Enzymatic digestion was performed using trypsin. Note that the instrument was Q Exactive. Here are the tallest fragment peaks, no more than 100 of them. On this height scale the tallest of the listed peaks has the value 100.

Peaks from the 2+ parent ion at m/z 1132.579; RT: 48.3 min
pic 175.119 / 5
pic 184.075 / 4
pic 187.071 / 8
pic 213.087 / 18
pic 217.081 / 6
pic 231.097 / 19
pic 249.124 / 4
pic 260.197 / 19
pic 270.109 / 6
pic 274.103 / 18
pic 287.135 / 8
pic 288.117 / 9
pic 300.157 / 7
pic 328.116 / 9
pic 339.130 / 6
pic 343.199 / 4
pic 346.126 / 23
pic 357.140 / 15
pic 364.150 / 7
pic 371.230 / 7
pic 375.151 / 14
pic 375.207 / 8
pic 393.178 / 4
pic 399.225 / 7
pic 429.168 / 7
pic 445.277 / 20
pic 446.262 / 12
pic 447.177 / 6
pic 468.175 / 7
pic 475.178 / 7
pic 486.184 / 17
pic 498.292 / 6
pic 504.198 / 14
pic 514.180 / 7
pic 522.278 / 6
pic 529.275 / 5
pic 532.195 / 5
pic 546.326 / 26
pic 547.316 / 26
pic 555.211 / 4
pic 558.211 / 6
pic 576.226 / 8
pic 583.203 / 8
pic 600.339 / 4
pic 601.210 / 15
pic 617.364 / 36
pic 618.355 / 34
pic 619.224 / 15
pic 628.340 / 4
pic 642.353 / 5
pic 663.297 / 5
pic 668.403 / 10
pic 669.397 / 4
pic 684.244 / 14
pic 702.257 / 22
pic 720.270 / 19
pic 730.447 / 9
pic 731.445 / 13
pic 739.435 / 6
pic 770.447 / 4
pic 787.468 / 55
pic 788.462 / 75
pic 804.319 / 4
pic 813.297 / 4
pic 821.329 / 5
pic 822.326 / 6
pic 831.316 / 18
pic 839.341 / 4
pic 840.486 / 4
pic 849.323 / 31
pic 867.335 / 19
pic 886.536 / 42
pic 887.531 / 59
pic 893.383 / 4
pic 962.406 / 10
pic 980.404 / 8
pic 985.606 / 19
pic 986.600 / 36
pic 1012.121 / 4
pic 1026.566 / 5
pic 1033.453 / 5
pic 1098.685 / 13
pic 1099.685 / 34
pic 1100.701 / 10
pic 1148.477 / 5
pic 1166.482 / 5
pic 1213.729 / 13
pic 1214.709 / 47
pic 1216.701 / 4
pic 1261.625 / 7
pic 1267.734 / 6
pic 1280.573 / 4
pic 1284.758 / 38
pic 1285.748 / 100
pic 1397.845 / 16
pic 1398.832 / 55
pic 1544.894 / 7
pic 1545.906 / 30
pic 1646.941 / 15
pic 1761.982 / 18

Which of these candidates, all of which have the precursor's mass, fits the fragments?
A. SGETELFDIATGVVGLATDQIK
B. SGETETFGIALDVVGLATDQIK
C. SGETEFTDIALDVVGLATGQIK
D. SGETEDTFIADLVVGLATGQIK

Option: D; peptide: SGETEDTFIADLVVGLATGQIK.

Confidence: 0.90
Matched peaks: {"260.197": "y2", "270.109": "GET-H2O internal", "274.103": "b3", "287.135": "TGQ internal", "288.117": "GET internal", "300.157": "IAD internal", "328.116": "TED-H2O internal", "343.199": "GLAT internal", "346.126": "TED internal", "357.140": "b4-H2O", "364.150": "DTF internal", "371.230": "y3-NH3", "375.151": "b4", "399.225": "ADLV internal", "445.277": "y4", "486.184": "b5-H2O", "504.198": "b5", "546.326": "y5", "600.339": "y6-NH3", "601.210": "b6-H2O", "617.364": "y6", "619.224": "b6", "702.257": "b7-H2O", "720.270": "b7", "730.447": "y7", "770.447": "y8-NH3", "787.468": "y8", "839.341": "a8", "849.323": "b8-H2O", "867.335": "b8", "886.536": "y9", "962.406": "b9-H2O", "980.404": "b9", "985.606": "y10", "1033.453": "b10-H2O", "1098.685": "y11", "1148.477": "b11-H2O", "1166.482": "b11", "1213.729": "y12", "1267.734": "y13-NH3", "1284.758": "y13", "1397.845": "y14", "1544.894": "y15"}